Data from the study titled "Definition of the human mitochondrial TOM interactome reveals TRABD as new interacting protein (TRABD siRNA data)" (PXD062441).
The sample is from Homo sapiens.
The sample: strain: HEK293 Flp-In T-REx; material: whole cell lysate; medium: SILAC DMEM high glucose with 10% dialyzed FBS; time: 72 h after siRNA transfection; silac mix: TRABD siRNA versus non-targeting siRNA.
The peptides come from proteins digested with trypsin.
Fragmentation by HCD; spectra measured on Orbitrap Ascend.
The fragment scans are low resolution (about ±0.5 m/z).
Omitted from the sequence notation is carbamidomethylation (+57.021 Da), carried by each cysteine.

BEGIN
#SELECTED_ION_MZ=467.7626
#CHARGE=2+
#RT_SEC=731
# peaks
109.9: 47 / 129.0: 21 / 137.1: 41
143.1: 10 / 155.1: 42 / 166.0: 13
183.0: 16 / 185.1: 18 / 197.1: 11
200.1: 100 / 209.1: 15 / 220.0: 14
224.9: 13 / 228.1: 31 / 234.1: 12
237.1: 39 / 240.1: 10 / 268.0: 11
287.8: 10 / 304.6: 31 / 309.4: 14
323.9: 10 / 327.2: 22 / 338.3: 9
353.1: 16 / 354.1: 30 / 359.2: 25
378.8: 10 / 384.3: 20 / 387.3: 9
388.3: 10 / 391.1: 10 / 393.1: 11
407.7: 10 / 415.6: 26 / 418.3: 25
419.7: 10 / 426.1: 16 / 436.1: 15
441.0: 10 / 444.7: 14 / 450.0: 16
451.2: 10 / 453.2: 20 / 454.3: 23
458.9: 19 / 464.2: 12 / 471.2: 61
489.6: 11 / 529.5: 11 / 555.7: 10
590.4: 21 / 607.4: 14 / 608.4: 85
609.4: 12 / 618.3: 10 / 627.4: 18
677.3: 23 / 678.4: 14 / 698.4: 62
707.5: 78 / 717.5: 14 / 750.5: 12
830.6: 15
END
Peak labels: 155.1 is y1; 384.3 is y4; 471.2 is y5; 608.4 is y6; 707.5 is y7; 228.1 is b2; 464.2 is b4; 137.1 is y1-H2O; 453.2 is y5-H2O; 454.3 is y5-NH3; 200.1 is a2; 304.6 is y6++ or b6++; 327.2 is y3 or b3; 590.4 is b6-H2O or y6-H2O; 458.9 is prec-H2O++; 109.9 is imm. H; 609.4 is y6 13C
Sequences that fit:
1. NLVHSGATK[+8.0142] | 0.99
Modifications: a heavy SILAC label on K9 | Intensity explained: 48% | Cleavages seen: 5 of 8 | Source protein: Bleomycin hydrolase (BLMH, Q13867) | Measured neutral mass: 933.511 Da